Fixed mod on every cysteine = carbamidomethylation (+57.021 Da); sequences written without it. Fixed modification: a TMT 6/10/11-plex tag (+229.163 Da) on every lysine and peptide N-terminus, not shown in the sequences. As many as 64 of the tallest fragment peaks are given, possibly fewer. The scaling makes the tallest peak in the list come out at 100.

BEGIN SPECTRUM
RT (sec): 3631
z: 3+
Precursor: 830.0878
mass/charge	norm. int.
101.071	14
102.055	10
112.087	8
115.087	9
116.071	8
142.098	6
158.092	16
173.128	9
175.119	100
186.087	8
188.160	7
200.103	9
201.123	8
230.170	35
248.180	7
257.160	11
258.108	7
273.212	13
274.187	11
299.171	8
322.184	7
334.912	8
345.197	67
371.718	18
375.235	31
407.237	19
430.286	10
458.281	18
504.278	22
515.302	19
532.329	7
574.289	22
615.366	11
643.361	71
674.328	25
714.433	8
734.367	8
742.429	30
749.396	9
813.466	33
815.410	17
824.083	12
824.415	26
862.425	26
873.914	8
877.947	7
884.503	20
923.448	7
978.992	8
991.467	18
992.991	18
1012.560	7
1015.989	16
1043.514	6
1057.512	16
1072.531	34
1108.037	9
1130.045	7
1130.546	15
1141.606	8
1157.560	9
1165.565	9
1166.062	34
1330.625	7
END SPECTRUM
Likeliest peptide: DLGQVAAQEAEREGATEETVR
Match confidence: firm
Next best: none
Calculated mass: 2487.2404 Da | Error: +0.5 ppm | Matched intensity: 82% | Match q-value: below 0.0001 | Protein: Methylthioribose-1-phosphate isomerase (Mri1, Q9CQT1) | Protein positions: 102-122 | Organism: Mus musculus
Peak assignments: 175.119 -> y1+, 274.187 -> y2+, 375.235 -> y3+, 504.278 -> y4+, 734.367 -> y6+, 862.425 -> y8+, 991.467 -> y9+, 574.289 -> y10++, 674.328 -> y12++, 873.914 -> y16++, 923.448 -> y17++, 1015.989 -> y19++, 1072.531 -> y20++, 345.197 -> b1+, 458.281 -> b2+, 515.302 -> b3+, 643.361 -> b4+, 742.429 -> b5+, 813.466 -> b6+, 884.503 -> b7+, 1012.560 -> b8+, 1141.606 -> b9+, 749.396 -> b12++, 877.947 -> b15++, 992.991 -> b17++, 1057.512 -> b18++, 1108.037 -> b19++, 158.092 -> y1-NH3+, 257.160 -> y2-NH3+, 1130.546 -> y10-NH3+, 1330.625 -> y12-NH3+, 430.286 -> a2+, 615.366 -> a4+, 714.433 -> a5+, 824.083 -> parent-H2O+++, 824.415 -> parent-NH3+++, 173.128 -> int(TV-CO), 186.087 -> int(GQ), 200.103 -> int(AQ), 201.123 -> int(TV), 258.108 -> int(QE), 299.171 -> int(LGQ), 101.071 -> imm. Q, 102.055 -> imm. E, 112.087 -> imm. R-NH3, 230.170 -> intact tag

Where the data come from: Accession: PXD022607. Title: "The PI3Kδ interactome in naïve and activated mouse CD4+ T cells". The sample comes from Mus musculus. Sample details: material: CD4+ T cell blasts; extract: streptavidin affinity purification; mixed: p110δ-AviTag vs control pull-down, unstimulated vs TCR-stimulated. The peptides result from digestion with trypsin. MS2 spectra: HCD, acquired on Q Exactive Plus.